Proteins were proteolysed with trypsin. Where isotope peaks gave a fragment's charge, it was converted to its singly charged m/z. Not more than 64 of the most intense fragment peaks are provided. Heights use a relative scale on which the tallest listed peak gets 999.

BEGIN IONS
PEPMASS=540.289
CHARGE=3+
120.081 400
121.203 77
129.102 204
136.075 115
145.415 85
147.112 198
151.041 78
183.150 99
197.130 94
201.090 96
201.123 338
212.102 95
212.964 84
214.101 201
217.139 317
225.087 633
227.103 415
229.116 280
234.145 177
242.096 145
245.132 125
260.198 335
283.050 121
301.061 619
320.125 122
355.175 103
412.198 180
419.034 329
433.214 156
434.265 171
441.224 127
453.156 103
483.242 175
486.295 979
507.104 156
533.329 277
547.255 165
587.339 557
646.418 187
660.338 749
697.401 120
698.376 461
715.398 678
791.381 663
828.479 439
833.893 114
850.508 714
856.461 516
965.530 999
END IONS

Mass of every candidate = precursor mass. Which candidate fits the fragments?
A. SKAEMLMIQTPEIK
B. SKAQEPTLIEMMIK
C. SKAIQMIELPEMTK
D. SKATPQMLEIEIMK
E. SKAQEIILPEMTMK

The answer is A, SKAEMLMIQTPEIK. The matched b and y ions number 9 for A, 2 for B, 1 for C, 1 for D and 1 for E.

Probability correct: 99%
Ions assigned:
y1+	147.112
y2+	260.198
y4+	486.295
y5+	587.339
y6+	715.398
y7+	828.479
b5+	547.255
b6+	660.338
b7+	791.381
y1-H2O+	129.102
y6-NH3+	698.376